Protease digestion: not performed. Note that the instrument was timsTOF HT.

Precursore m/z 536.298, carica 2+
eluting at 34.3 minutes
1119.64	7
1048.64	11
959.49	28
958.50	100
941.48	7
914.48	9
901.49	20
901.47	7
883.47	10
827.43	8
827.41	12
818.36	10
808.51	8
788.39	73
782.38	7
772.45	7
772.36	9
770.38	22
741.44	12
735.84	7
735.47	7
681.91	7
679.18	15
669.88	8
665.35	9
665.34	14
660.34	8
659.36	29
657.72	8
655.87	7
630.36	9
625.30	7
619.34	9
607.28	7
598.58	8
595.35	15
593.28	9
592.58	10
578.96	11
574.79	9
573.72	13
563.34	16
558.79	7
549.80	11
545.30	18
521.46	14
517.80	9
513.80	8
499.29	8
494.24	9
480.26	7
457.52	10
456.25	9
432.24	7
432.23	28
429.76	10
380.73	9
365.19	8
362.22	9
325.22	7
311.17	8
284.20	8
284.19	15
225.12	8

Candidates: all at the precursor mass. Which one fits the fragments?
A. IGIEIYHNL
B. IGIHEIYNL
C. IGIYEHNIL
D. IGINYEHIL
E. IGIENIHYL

E, sequence IGIENIHYL. Tally of matched b and y ions: 5 for A, 4 for B, 5 for C, 5 for D and 7 for E.

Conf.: 99%
Fragment annotation:
ion	m/z
y_8	958.50
y_6	788.39
y_5	659.36
y_3	432.23
y_6-H2O	770.38
y_4	545.30
y_7-H2O	883.47
b_3	284.20
y_7	901.47
y_8-NH3	941.48